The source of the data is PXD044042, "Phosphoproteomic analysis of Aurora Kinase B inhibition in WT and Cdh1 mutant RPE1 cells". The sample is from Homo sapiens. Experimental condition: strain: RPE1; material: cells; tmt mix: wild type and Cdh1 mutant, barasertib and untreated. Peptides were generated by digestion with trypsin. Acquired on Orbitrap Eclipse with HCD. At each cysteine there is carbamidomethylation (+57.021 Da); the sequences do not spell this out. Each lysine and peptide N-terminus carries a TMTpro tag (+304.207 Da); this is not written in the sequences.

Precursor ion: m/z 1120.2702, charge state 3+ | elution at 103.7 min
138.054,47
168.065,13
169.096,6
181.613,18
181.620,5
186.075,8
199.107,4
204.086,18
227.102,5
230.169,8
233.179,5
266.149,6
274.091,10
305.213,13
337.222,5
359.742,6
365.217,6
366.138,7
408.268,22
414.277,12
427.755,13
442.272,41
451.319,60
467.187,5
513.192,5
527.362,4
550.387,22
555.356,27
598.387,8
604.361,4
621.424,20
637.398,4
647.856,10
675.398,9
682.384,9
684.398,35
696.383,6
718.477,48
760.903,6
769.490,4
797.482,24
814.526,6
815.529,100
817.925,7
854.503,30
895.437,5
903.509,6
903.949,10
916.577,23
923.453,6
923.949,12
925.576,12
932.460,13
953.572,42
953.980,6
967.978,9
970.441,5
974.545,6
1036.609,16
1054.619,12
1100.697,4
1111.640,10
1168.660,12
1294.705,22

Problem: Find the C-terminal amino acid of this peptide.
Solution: K, that is, lysine.

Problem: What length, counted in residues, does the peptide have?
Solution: 28 amino acid residues.

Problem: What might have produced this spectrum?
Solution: HIELGVTGGGS(ph)PENGDGALLAITPPAVK
ID confidence: high

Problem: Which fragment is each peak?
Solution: y1 at 451.319, y2 at 550.387, y3 at 621.424, y4 at 718.477, y4^2+ at 359.742, y5 at 815.529, y5^2+ at 408.268, y6 at 916.577, y8 at 1100.697, b1 at 442.272, b2 at 555.356, b3 at 684.398, b4 at 797.482, b5 at 854.503, b5^2+ at 427.755, b6 at 953.572, b7 at 1054.619, b8 at 1111.640, b9 at 1168.660, y9-18^2+ at 598.387, b7-18 at 1036.609, b11-98 at 1294.705, b11-98^2+ at 647.856, b12-98^2+ at 696.383, b13-98^2+ at 760.903, b14-98^2+ at 817.925, b16-98^2+ at 903.949, b17-98^2+ at 932.460, b18-98^2+ at 967.978, a1 at 414.277, a2 at 527.362, a4 at 769.490, a6 at 925.576, internal PA at 169.096, internal TP at 199.107, internal PE at 227.102, internal PPA at 266.149, internal PPAV at 365.217, internal PENGD at 513.192, cleaved tag at 305.213

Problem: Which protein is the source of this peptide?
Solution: Helicase SRCAP (SRCAP, Q6ZRS2), residues 2830 to 2857.

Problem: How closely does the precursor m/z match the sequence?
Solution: Error +1.7 ppm vs. calculated m/z 1120.2683.